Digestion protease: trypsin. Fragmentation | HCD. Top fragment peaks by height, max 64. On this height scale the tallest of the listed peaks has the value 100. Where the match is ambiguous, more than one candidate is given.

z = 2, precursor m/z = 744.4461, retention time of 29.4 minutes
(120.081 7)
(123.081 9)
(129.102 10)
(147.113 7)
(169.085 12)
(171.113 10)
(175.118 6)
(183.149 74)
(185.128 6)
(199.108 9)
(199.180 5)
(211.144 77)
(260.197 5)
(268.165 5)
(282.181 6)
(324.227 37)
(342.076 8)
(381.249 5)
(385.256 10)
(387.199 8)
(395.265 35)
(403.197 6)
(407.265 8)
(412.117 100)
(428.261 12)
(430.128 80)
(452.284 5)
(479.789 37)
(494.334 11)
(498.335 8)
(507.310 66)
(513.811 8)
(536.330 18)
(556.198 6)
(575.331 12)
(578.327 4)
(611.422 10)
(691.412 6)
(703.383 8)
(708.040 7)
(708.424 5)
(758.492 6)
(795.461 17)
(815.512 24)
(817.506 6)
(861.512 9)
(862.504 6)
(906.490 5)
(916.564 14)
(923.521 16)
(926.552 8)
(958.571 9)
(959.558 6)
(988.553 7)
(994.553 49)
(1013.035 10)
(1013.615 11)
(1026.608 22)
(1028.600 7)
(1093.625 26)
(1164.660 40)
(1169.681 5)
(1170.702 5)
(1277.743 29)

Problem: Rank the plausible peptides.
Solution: PIIAVAQSSLTFIK
Estimated probability: 99%
Could also be: none

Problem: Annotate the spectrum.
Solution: 211.144 -> b2, 183.149 -> a2, 994.553 -> y9, 1164.660 -> y11, 324.227 -> b3, 395.265 -> b4, 1277.743 -> y12, 1093.625 -> y10, 795.461 -> y7, 923.521 -> y8, 494.334 -> b5, 129.102 -> y1-H2O, 171.113 -> internal-AV, 407.265 -> y3, 120.081 -> imm F, 147.113 -> y1, 185.128 -> internal-IA, 906.490 -> y8-NH3, 260.197 -> y2, 708.424 -> y6